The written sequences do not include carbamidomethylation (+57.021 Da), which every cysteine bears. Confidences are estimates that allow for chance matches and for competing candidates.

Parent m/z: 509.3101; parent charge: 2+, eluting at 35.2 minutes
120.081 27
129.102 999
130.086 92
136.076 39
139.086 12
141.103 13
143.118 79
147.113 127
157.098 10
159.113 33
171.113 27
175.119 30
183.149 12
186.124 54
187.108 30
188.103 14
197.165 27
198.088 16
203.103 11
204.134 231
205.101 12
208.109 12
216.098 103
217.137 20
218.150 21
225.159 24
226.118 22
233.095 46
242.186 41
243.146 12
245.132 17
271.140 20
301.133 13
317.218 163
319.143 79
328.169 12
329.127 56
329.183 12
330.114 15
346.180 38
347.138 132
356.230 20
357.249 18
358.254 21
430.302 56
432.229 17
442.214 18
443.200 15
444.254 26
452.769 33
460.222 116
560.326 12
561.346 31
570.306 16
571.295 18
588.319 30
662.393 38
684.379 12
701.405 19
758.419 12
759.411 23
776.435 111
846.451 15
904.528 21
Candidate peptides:
- LKNTMIIGK: 99%
Modifications: none
Formula: C45H84N12O12S
Mass error: +0.4 ppm
Share of listed intensity explained: 75%
Cleavages seen: 8 of 8
From protein: Glycine reductase complex protein GrdC (grdC, Q73R51)
Position in protein: 447-455
Precursor neutral mass: 1016.606 Da
Order taken from the database: none
Labelled peaks: y1-18 (129.102), y2 (204.134), y3 (317.218), internal NTM (347.138), y1 (147.113), internal NTMI (460.222), y7 (776.435), y1-17 (130.086), internal NTM-18 (329.127), y4 (430.302), y2-18 (186.124), b2 (242.186), y6 (662.393), internal TMI (346.180), y8^2 (452.769), y5 (561.346), b5 (588.319), y2-17 (187.108), y8-17^2 (444.254), b2-17 (225.159), y7-17 (759.411), y8 (904.528), b3 (356.230), b6 (701.405), b5-17 (571.295), b5-18 (570.306), internal TMI-18 (328.169), y7-18 (758.419), b6-17 (684.379), a5 (560.326)

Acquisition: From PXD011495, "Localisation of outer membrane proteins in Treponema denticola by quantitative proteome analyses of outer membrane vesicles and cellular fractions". Sample organism: Treponema denticola ATCC 35405. Sample details: strain: ATCC 35405. For digestion, trypsin was used. The instrument used was Q Exactive.